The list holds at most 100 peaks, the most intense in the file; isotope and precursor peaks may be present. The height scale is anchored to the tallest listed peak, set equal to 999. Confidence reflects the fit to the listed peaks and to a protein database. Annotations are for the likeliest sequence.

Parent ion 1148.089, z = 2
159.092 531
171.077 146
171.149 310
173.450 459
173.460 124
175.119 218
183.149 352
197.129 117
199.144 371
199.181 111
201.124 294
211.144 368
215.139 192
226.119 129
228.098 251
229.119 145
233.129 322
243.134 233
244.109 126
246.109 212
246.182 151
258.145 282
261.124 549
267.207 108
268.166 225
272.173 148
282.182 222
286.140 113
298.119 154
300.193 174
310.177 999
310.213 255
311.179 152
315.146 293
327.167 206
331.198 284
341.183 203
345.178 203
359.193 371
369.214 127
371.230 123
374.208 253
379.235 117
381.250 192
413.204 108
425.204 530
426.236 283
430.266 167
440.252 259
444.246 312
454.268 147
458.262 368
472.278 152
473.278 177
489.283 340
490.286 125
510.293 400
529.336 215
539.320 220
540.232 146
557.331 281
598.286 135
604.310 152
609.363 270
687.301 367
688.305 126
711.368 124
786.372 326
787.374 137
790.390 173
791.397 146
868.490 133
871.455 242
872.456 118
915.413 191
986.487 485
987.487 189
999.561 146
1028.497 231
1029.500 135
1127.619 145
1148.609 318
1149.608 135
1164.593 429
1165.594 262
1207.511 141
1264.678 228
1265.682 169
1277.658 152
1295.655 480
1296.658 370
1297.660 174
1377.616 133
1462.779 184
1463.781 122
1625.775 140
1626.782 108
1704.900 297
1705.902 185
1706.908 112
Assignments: a2 at 171.149 | b2 at 199.144 | int(TSG-H2O) at 228.098 | int(TSG) at 246.109 | int(SGI) at 258.145 | int(PGL) at 268.166 | b3-H2O at 282.182 | b3 at 300.193 | y2 at 310.177 | y2 M+1 at 311.179 | int(VTSG) at 345.178 | int(TSGI) at 359.193 | b4-H2O at 369.214 | int(SGII) at 371.230 | int(PGLL) at 381.250 | y3 at 425.204 | b5-H2O at 426.236 | b5 at 444.246 | int(PGLLE) at 510.293 | a6 at 529.336 | b6-H2O at 539.320 | y4 at 540.232 | b6 at 557.331 | int(PGLLEV) at 609.363 | y5 at 687.301 | y5 M+1 at 688.305 | y6 at 786.372 | y6 M+1 at 787.374 | y7 at 915.413 | y8 at 1028.497 | y8 M+1 at 1029.500 | y11 at 1295.655 | y11 M+1 at 1296.658 | y11 M+2 at 1297.660 | y14 at 1625.775 | y14 M+1 at 1626.782
Best match: VVTSGIITDNPGLLEVFDN[Deamidated]YK
Probability: 99%
Modified residues: deamidation on N19
Calculated mass: 2294.1682 Da
Explained intensity: 42%
Cleavages seen: 13 of 20
Taxon: Fusobacterium nucleatum

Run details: Taxonomy: Fusobacterium nucleatum subsp. nucleatum ATCC 23726. Experimental condition: strain: ATCC 23726; material: cells; genome: NZ_CP028109.1. The proteins underwent trypsin digestion. Recorded with HCD fragmentation (instrument: Orbitrap Fusion).